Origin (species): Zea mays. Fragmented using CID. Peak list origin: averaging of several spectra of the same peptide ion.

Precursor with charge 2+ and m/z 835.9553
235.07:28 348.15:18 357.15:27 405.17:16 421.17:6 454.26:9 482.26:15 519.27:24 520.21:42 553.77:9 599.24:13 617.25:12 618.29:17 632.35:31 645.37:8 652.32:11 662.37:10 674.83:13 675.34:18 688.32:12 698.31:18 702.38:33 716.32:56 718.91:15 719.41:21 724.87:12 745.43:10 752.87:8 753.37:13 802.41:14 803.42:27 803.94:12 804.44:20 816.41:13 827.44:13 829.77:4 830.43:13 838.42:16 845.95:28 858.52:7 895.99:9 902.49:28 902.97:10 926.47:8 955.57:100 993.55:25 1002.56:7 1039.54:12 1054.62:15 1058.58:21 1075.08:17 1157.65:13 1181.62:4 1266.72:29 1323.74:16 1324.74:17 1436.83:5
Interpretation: SM[Oxidation]LGPDVPLIIGDVTK (confident, 99%)
Modified residues: oxidation on M2 | Share of listed intensity explained: 54%
Ions assigned:
235.07 28 b2
348.15 18 b3
357.15 27 ?
405.17 16 b4
421.17 6 ?
454.26 9 ?
482.26 15 ?
519.27 24 y5
520.21 42 ?
553.77 9 ?
599.24 13 b6-H2O
617.25 12 b6
618.29 17 ?
632.35 31 y6
645.37 8 ?
652.32 11 b7-CH4SO
662.37 10 y13++
674.83 13 ?
675.34 18 ?
688.32 12 a7
698.31 18 b7-H2O
702.38 33 ?
716.32 56 b7
718.91 15 y14++
719.41 21 y14++ iso1
724.87 12 ?
745.43 10 y7
752.87 8 ?
753.37 13 ?
802.41 14 ?
803.42 27 ?
803.94 12 parent-CH4SO++
804.44 20 parent-CH4SO++ iso1
816.41 13 ?
827.44 13 parent-NH3++
829.77 4 ?
830.43 13 ?
838.42 16 ?
845.95 28 ?
858.52 7 y8
895.99 9 ?
902.49 28 ?
902.97 10 ?
926.47 8 b9
955.57 100 y9
993.55 25 ?
1002.56 7 ?
1039.54 12 b10
1054.62 15 y10
1058.58 21 ?
1075.08 17 ?
1157.65 13 ?
1181.62 4 ?
1266.72 29 y12
1323.74 16 y13
1324.74 17 y13 iso1
1436.83 5 y14